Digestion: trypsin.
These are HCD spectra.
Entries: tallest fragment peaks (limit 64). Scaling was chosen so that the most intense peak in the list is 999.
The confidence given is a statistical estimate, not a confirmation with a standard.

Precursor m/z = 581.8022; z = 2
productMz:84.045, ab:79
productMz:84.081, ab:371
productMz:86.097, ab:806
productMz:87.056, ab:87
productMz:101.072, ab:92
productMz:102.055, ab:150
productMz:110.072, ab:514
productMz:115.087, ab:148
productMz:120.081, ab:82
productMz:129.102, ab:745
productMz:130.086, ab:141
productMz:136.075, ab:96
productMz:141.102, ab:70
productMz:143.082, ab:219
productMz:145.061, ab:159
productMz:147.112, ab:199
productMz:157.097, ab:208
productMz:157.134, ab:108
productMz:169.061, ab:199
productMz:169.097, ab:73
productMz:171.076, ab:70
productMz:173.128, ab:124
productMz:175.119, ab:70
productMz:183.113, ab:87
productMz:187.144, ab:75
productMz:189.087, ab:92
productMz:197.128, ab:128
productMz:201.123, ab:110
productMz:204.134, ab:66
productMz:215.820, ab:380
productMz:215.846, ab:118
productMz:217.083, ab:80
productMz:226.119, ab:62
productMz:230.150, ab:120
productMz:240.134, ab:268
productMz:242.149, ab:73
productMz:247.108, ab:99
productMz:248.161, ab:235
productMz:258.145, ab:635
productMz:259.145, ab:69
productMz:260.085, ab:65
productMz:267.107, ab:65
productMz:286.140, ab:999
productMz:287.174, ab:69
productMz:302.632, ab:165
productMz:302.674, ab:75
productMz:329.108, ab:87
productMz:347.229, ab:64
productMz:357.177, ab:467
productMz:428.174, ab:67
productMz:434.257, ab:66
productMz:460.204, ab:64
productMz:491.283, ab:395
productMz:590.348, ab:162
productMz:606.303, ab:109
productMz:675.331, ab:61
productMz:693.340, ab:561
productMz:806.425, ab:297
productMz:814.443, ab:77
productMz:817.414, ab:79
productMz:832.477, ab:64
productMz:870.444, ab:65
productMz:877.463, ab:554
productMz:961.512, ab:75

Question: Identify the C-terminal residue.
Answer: Lysine (K).

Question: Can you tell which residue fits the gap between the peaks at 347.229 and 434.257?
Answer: For a gap of 87.028, the match is serine (S), with residue mass 87.032.

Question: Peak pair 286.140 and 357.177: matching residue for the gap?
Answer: The match is alanine (A): gap 71.037, residue mass 71.037.

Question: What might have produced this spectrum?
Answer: (+42.01)-SGVALSDGSVTK, probability 0.99

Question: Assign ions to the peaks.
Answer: 84.081 = immonium K-NH3, 86.097 = immonium L/I, 102.055 = a1, 129.102 = y1-H2O, 130.086 = y1-NH3, 145.061 = int. GS, 147.112 = y1, 157.097 = int. GV, 169.061 = b2-H2O, 173.128 = int. LS-CO, 183.113 = int. LS-H2O, 201.123 = int. LS, 230.150 = y2-H2O, 248.161 = y2, 258.145 = a3, 260.085 = int. SDG, 286.140 = b3, 347.229 = y3, 357.177 = b4, 434.257 = y4, 491.283 = y5, 675.331 = y7-H2O, 693.340 = y7, 806.425 = y8, 877.463 = y9

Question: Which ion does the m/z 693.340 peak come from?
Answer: The ion observed at m/z 693.340 is y7. It represents the last 7 residues (SDGSVTK), charge 1+.

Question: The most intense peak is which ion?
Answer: m/z 286.140 is due to b3, that is, the first 3 residues (SGV), charge 1+.